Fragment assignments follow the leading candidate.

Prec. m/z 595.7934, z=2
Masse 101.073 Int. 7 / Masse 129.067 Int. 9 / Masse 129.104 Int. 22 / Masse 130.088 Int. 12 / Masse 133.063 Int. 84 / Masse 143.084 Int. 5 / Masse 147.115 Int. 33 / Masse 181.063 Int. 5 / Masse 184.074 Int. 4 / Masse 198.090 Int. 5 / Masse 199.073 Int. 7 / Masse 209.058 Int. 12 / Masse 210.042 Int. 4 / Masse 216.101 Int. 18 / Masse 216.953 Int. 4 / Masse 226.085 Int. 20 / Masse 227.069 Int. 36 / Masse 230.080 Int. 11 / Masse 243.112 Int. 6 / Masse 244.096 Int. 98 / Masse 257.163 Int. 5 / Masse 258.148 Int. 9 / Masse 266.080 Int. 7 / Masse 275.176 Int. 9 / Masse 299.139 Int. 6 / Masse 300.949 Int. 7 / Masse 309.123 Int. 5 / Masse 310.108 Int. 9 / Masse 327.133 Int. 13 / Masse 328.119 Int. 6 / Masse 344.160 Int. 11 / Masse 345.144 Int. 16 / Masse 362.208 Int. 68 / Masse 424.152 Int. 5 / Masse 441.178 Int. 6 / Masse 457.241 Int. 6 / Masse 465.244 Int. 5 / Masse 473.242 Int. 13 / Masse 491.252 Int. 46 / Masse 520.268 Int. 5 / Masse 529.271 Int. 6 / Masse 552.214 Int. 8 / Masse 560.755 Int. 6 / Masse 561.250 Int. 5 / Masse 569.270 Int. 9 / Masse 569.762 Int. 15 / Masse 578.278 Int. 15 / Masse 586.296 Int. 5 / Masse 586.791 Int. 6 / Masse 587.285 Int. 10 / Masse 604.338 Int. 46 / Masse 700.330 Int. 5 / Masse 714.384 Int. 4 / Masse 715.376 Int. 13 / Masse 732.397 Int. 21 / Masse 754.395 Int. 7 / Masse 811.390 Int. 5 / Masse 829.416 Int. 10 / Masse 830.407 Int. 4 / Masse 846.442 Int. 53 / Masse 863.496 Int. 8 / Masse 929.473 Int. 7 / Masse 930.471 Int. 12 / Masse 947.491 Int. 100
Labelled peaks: y1 at 147.115, y2 at 275.176, y3 at 362.208, y4 at 491.252, y5 at 604.338, y6 at 732.397, y7 at 846.442, y8 at 947.491, b2 at 244.096, b3 at 345.144, b6 at 700.330, y1-18 at 129.104, y1-17 at 130.088, y2-18 at 257.163, y2-17 at 258.148, y4-18 at 473.242, y6-18 at 714.384, y6-17 at 715.376, y7-17 at 829.416, y8-18 at 929.473, y8-17 at 930.471, y8-18^2 at 465.244, y9-18^2 at 529.271, b2-18 at 226.085, b2-17 at 227.069, b3-18 at 327.133, b3-17 at 328.119, b4-18 at 441.178, a2 at 216.101, p-18^2 at 586.791, p-17^2 at 587.285, int. NQ at 243.112, int. QTN at 344.160, imm. Q at 101.073
Sequence: DQTNQLESQK
Estimated probability: 0.99
Next best: nothing close
Modifications: none
Precursor error: +12.4 ppm
Intensity explained: 72%

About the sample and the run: Sample details: material: bacterial cells; medium: meat simulation medium; time: exponential growth phase. Protease used: trypsin. The fragmentation method was HCD, and the measurements were made on Q Exactive HF-X.